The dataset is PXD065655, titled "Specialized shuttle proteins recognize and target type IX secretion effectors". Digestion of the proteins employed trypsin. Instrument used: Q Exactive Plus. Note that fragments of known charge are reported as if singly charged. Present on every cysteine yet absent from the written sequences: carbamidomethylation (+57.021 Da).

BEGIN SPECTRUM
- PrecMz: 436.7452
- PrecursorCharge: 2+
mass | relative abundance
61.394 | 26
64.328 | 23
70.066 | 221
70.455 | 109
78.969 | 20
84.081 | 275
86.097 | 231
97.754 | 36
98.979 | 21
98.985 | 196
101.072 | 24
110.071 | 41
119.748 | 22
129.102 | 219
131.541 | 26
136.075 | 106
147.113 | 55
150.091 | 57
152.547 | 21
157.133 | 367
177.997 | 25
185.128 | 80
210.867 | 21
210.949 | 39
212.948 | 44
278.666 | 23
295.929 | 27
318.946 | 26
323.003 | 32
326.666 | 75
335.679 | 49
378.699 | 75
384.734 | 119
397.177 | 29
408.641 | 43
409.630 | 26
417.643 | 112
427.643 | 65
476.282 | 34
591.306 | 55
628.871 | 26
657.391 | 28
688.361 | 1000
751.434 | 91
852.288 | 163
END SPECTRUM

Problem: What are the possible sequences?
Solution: ALPDKNSK (strong)

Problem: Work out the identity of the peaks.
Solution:
- 70.07: immonium P
- 84.08: immonium K-NH3
- 86.10: immonium L/I
- 129.10: y1-H2O
- 147.11: y1
- 157.13: a2
- 185.13: b2
- 335.68: y6-H2O++
- 476.28: y4
- 591.31: y5
- 688.36: y6

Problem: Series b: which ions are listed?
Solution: b2.

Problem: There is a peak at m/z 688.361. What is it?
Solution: It is y6 at m/z 688.361: the last 6 residues (PDKNSK), charge 1+.